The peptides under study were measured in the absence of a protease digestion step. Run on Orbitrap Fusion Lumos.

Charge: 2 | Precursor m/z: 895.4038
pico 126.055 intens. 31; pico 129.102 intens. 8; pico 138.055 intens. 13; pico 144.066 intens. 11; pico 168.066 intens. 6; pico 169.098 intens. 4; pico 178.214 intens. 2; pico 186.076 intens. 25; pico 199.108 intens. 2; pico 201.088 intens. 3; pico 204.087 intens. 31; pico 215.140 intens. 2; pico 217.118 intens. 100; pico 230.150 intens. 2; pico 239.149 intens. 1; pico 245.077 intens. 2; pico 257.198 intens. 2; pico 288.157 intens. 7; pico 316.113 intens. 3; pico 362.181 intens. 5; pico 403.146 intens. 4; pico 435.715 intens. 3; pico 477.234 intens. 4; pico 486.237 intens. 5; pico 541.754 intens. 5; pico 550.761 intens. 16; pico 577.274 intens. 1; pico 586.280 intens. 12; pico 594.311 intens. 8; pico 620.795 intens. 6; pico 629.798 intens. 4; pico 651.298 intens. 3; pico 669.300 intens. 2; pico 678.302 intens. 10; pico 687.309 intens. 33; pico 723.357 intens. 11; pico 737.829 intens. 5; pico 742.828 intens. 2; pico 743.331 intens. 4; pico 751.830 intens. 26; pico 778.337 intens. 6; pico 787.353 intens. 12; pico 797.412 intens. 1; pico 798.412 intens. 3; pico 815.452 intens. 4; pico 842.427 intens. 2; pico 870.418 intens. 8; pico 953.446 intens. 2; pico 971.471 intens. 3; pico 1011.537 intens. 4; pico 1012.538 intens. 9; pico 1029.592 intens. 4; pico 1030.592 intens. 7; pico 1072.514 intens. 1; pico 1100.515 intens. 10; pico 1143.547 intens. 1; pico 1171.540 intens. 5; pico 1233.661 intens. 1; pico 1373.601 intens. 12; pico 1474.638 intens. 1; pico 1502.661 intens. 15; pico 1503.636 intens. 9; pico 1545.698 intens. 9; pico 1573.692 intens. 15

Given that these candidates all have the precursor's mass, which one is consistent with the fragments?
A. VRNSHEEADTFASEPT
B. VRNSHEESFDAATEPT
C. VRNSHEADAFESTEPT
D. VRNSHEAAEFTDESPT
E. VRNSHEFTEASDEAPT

E.

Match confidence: 0.99
Assigned peaks: internal-AP at 169.098; y2-18 at 199.108; internal-EA at 201.088; y2 at 217.118; b2-17 at 239.149; internal-DE at 245.077; y3 at 288.157; internal-DEA at 316.113; internal-EASD at 403.146; b8-18^2 at 477.234; b8^2 at 486.237; b9-18^2 at 541.754; b9^2 at 550.761; b10^2 at 586.280; b5 at 594.311; b11-18^2 at 620.795; b11^2 at 629.798; b12-18^2 at 678.302; b12^2 at 687.309; b6 at 723.357; b13-18^2 at 742.828; b13^2 at 751.830; b14-18^2 at 778.337; b14^2 at 787.353; a7 at 842.427; b7 at 870.418; b8 at 971.471; a9 at 1072.514; b9 at 1100.515; b10 at 1171.540; b12 at 1373.601; b13 at 1502.661; a14 at 1545.698; b14 at 1573.692